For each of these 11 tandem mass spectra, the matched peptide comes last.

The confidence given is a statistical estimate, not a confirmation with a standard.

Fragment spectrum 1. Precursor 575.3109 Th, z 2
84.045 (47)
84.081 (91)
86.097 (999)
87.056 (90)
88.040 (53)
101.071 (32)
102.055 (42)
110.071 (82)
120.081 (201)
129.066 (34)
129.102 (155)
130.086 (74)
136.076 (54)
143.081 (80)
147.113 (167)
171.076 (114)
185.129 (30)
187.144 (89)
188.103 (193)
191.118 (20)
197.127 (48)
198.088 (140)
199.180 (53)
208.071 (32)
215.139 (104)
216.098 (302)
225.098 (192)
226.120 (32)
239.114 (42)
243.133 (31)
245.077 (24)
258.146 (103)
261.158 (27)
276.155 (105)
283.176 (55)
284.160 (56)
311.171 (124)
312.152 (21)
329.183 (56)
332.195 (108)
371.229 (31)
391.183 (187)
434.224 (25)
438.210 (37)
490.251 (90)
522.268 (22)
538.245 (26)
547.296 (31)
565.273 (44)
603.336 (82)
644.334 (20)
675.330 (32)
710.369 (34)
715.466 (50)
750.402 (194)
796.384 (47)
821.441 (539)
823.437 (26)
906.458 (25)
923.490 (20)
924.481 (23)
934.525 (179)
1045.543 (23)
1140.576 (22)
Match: NTIAFLVDEK [secure, 99%]
Modified residues: none
Explained intensity: 76%
Ions assigned:
86.10 immonium L/I
821.44 y7
216.10 b2
120.08 immonium F
750.40 y6
188.10 a2
391.18 y3
934.53 y8
147.11 y1
129.10 y1-H2O
198.09 b2-H2O
311.17 b3-H2O
332.20 int. IAF
276.16 y2
215.14 int. TI
258.15 y2-H2O
84.08 immonium K-NH3
490.25 y4
87.06 a1
187.14 int. TI-CO
603.34 y5
130.09 y1-NH3
329.18 b3
88.04 immonium D
197.13 int. TI-H2O
84.05 immonium E-H2O
102.06 immonium E
185.13 int. IA
261.16 int. FL
245.08 int. DE
312.15 b3-NH3

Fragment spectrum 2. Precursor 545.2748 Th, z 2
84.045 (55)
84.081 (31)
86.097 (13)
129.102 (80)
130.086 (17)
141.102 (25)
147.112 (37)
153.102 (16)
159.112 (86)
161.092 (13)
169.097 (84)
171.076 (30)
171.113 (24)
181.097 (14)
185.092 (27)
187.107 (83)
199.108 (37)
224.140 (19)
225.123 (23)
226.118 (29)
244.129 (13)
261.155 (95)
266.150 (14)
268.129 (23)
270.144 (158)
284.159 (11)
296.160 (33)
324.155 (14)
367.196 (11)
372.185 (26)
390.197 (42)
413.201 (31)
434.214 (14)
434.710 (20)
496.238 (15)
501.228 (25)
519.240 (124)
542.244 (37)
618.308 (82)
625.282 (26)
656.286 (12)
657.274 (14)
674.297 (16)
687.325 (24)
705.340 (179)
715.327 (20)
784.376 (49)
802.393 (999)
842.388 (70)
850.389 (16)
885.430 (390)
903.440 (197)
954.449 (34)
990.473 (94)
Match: VSTPSVEENK [secure, 99%]
Modified residues: none
Explained intensity: 87%
Ions assigned:
802.39 y7
885.43 y8-H2O
903.44 y8
705.34 y6
270.14 b3-H2O
519.24 y4
261.16 y2
990.47 y9
159.11 a2
169.10 b2-H2O
187.11 b2
618.31 y5
129.10 y1-H2O
84.05 immonium E-H2O
784.38 y7-H2O
390.20 y3
542.24 int. PSVEE
147.11 y1
199.11 int. TP
84.08 immonium K-NH3
413.20 int. PSVE
185.09 int. PS
372.19 y3-H2O
501.23 y4-H2O
687.33 y6-H2O
171.11 int. TP-CO
130.09 y1-NH3
266.15 int. PSV-H2O
181.10 int. TP-H2O
244.13 y2-NH3
656.29 int. PSVEEN
367.20 b4-H2O
284.16 int. PSV

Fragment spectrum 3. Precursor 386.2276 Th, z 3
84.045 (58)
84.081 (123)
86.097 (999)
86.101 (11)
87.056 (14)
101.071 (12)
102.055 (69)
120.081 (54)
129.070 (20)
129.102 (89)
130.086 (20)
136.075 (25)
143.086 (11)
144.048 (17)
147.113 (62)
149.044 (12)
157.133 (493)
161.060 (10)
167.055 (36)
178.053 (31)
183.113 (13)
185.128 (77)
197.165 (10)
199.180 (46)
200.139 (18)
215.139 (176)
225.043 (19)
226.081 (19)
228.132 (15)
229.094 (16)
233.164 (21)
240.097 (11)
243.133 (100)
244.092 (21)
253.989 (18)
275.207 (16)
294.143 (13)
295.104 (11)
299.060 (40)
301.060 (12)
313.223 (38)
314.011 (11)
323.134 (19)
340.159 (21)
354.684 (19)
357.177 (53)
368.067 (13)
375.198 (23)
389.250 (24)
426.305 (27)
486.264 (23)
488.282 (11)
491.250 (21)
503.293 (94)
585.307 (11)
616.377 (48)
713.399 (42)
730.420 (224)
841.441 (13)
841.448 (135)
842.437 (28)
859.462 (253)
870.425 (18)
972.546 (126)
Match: AIIENINNKK [secure, 99%]
Modified residues: none
Explained intensity: 83%
Source protein: Beta-glucosidase (SAMN05444388_104193, A0A1M5MJ24)
Ions assigned:
86.10 immonium L/I
157.13 a2
859.46 y7
730.42 y6
215.14 int. IE-CO
841.45 y7-H2O
972.55 y8
84.08 immonium K-NH3
243.13 int. IE
503.29 y4
129.10 y1-H2O
185.13 b2
102.06 immonium E
147.11 y1
84.05 immonium E-H2O
357.18 int. IEN
616.38 y5
713.40 y6-NH3
842.44 y7-NH3
389.25 y3
486.26 y4-NH3
244.09 int. EN
130.09 y1-NH3
226.08 int. EN-H2O
200.14 int. NI-CO
275.21 y2
229.09 int. NN
228.13 int. NI
87.06 immonium N

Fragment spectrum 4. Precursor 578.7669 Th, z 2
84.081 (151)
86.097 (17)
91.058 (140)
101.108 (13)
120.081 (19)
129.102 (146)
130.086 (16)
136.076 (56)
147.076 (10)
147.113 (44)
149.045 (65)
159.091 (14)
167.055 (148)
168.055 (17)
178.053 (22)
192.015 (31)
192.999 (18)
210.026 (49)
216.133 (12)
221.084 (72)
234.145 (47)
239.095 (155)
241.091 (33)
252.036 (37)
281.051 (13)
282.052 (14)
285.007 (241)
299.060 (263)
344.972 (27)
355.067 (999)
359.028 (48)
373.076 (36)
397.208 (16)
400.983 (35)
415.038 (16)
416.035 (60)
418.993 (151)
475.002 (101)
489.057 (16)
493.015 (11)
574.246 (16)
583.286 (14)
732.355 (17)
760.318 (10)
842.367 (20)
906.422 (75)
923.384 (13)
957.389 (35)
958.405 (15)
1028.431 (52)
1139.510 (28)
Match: KADGSDWYSK [probable, 90%]
Modified residues: none
Explained intensity: 18%
Ions assigned:
84.08 immonium K-NH3
129.10 y1-H2O
136.08 immonium Y
1028.43 y9
234.15 y2
147.11 y1
957.39 y8
842.37 y7
574.25 b6
130.09 y1-NH3
397.21 y3
159.09 immonium W
583.29 y4
923.38 b8
101.11 a1
216.13 y2-H2O
760.32 b7

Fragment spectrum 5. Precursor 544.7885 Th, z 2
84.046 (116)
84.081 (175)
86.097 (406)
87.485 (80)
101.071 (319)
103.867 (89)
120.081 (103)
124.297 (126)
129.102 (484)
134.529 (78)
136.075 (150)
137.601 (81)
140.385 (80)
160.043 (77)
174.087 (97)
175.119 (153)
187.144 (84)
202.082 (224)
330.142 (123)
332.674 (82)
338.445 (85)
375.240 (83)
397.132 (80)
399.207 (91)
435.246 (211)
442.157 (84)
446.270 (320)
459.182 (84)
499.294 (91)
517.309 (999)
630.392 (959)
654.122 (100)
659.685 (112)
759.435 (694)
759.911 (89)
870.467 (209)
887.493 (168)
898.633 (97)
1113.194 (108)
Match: SNQEIAALSR [secure, 99%]
Modified residues: none
Explained intensity: 67%
Ions assigned:
517.31 y5
630.39 y6
759.44 y7
86.10 immonium L/I
446.27 y4
101.07 immonium Q
202.08 b2
435.25 y8-H2O 2+
870.47 y8-NH3
887.49 y8
175.12 y1
330.14 b3
84.05 immonium E-H2O
174.09 a2
499.29 y5-H2O
459.18 b4
442.16 b4-NH3

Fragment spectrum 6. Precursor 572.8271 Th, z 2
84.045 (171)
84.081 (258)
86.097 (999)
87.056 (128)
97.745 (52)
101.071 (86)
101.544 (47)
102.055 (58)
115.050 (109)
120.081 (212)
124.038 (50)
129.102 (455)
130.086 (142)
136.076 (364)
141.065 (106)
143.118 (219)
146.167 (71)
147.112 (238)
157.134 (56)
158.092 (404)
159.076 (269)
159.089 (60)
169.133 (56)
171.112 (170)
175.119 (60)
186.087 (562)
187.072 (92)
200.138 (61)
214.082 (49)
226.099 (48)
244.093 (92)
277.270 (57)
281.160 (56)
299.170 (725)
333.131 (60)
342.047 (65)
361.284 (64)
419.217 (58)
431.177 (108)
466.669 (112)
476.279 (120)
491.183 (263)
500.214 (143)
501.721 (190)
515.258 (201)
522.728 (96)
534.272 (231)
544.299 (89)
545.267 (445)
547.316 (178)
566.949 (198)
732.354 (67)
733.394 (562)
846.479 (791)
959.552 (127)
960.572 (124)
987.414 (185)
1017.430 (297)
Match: NAILWASNKK [secure, 99%]
Modified residues: none
Explained intensity: 53%
Source protein: ThuA-like domain-containing protein (SAMN05444388_10278, A0A1M5IG88)
Ions assigned:
86.10 immonium L/I
846.48 y7
299.17 b3
186.09 b2
733.39 y6
129.10 y1-H2O
158.09 a2
159.08 int. AS
84.08 immonium K-NH3
147.11 y1
547.32 y5
130.09 y1-NH3
87.06 a1
476.28 y4
141.07 int. AS-H2O
159.09 immonium W
281.16 b3-H2O

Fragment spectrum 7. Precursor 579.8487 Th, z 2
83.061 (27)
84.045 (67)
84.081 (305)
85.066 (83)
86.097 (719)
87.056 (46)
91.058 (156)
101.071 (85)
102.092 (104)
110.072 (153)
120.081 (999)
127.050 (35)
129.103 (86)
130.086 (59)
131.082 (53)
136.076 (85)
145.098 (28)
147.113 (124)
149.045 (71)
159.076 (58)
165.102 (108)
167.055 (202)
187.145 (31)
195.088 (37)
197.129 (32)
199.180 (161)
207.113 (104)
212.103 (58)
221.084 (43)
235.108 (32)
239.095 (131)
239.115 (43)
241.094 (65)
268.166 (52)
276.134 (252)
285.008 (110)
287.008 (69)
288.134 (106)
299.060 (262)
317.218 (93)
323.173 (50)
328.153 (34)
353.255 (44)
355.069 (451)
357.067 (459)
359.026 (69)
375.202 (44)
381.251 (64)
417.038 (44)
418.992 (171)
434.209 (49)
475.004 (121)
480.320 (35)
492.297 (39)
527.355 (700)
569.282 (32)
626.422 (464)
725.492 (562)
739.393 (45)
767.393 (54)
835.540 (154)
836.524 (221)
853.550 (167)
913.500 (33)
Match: ASFQVVPLGIK [secure, 99%]
Modified residues: none
Explained intensity: 58%
Source protein: 3',5'-cyclic-nucleotide phosphodiesterase (SAMN05444388_101726, A0A1M5H6N7)
Ions assigned:
120.08 immonium F
86.10 immonium L/I
527.36 y5
725.49 y7
626.42 y6
84.08 immonium K-NH3
276.13 int. FQ
836.52 y8-NH3
853.55 y8
147.11 y1
288.13 b3-H2O
207.11 int. SF-CO
317.22 y3
129.10 y1-H2O
101.07 immonium Q
84.05 immonium Q-NH3
381.25 int. PLGI
130.09 y1-NH3
159.08 b2
131.08 a2
268.17 int. PLG
375.20 int. FQV
492.30 y9-NH3 2+
235.11 int. SF
197.13 int. VP

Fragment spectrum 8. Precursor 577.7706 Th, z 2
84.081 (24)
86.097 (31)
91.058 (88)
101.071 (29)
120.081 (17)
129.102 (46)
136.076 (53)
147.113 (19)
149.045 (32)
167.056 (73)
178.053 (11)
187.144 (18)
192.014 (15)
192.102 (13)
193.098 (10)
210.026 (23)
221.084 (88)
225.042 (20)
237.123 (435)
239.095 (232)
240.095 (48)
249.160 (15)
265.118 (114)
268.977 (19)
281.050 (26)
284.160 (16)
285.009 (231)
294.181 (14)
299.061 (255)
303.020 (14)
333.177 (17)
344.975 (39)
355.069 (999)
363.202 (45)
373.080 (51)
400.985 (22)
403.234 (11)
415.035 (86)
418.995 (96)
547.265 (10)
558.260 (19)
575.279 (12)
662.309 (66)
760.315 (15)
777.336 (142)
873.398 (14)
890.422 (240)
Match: TYLDSNQADK [secure, 99%]
Modified residues: none
Explained intensity: 32%
Source protein: Tetratricopeptide repeat-containing protein (SAMN05444388_101881, A0A1M6PWM6)
Ions assigned:
237.12 a2
890.42 y8
777.34 y7
265.12 b2
662.31 y6
136.08 immonium Y
129.10 y1-H2O
86.10 immonium L/I
101.07 immonium Q
84.08 immonium K-NH3
147.11 y1
333.18 y3
760.32 y7-NH3
873.40 y8-NH3
575.28 y5

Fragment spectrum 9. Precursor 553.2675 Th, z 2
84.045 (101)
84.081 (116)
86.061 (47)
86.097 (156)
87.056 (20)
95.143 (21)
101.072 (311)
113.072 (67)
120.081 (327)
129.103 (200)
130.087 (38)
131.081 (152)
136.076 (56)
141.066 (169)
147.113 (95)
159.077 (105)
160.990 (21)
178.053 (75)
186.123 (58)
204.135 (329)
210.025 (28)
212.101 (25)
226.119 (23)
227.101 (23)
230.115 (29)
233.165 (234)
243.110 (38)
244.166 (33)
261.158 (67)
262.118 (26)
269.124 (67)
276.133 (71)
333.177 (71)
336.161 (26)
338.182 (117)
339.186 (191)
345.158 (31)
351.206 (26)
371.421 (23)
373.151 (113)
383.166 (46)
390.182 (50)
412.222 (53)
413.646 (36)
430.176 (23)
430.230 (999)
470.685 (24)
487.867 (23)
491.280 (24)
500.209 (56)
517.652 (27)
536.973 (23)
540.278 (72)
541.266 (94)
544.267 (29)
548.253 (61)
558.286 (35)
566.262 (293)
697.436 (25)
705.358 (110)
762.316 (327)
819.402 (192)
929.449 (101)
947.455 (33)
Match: GTQNFQPEGK [secure, 99%]
Modified residues: none
Explained intensity: 65%
Source protein: DUF4038 domain-containing protein (Fjoh_4089, A5FCH7)
Ions assigned:
430.23 y4
204.14 y2
120.08 immonium F
101.07 immonium Q
129.10 y1-H2O
819.40 y7
141.07 b2-H2O
131.08 a2
84.08 immonium K-NH3
705.36 y6
159.08 b2
84.05 immonium E-H2O
929.45 y8-H2O
147.11 y1
541.27 y5-NH3
540.28 y5-H2O
276.13 int. FQ
333.18 y3
269.12 b3-H2O
548.25 b5
186.12 y2-H2O
412.22 y4-H2O
383.17 b4-H2O
130.09 y1-NH3
243.11 int. QN
558.29 y5
947.46 y8
230.12 int. TQ
544.27 precursor-H2O 2+
262.12 int. NF
212.10 int. TQ-H2O
226.12 int. QP
227.10 int. PE
87.06 immonium N

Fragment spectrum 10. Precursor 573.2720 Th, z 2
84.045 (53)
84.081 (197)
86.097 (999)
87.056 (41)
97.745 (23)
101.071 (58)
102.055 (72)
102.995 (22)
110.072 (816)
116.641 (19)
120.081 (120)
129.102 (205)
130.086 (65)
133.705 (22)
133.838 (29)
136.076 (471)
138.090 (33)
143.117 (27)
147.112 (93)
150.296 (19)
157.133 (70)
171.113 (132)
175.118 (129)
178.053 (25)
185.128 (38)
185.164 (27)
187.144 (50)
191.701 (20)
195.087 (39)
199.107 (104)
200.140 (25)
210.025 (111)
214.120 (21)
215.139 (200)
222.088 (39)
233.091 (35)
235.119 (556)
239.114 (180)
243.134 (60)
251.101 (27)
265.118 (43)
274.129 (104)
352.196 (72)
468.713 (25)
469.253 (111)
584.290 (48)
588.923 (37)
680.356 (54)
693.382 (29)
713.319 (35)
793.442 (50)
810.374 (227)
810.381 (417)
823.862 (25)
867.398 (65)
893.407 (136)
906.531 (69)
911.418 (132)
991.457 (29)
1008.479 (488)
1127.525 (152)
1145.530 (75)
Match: HPTPEDFFR [secure, 99%]
Modified residues: none
Explained intensity: 42%
Ions assigned:
110.07 immonium H
235.12 b2
1008.48 y8
810.38 y6
893.41 y7-H2O
911.42 y7
175.12 y1
120.08 immonium F
469.25 y3
1145.53 precursor
102.06 immonium E
84.05 immonium E-H2O
584.29 y4
713.32 y5
991.46 y8-NH3

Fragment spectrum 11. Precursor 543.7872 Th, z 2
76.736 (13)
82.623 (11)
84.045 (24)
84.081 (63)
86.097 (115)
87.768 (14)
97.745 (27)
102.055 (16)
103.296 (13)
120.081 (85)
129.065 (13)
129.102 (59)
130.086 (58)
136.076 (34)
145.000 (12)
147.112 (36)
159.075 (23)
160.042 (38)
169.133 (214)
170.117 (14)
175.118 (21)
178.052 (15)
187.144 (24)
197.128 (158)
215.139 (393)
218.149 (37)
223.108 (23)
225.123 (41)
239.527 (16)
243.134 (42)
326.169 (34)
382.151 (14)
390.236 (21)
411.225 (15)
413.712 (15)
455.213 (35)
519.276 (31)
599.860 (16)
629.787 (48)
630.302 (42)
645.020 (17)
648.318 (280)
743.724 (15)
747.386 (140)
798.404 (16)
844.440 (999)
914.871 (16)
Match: EIPVEETAAK [secure, 99%]
Modified residues: none
Explained intensity: 83%
Ions assigned:
844.44 y8
215.14 a2
648.32 y6
169.13 int. PV-CO
197.13 int. PV
747.39 y7
86.10 immonium L/I
84.08 immonium K-NH3
129.10 y1-H2O
130.09 y1-NH3
630.30 y6-H2O
243.13 b2
225.12 b2-H2O
218.15 y2
147.11 y1
455.21 int. PVEE
326.17 int. PVE
519.28 y5
84.05 immonium E-H2O
390.24 y4
102.06 a1

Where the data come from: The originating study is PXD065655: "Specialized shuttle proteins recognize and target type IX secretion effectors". The sample was prepared from Flavobacterium johnsoniae. The study asks which PorP/SprF-like shuttle proteins recognize Type B C-terminal domains (CTDs) of type IX secretion substrates in Flavobacterium johnsoniae. Strains producing sfGFP fused to various CTDs, or periplasmic sfGFP as a control, were cross-linked and anti-GFP pull-downs were analysed by label-free quantitative proteomics, with three biological replicates each injected three times. The proteins underwent trypsin digestion. Acquisition was done on Q Exactive Plus. Where isotope peaks gave a fragment's charge, it was converted to its singly charged m/z.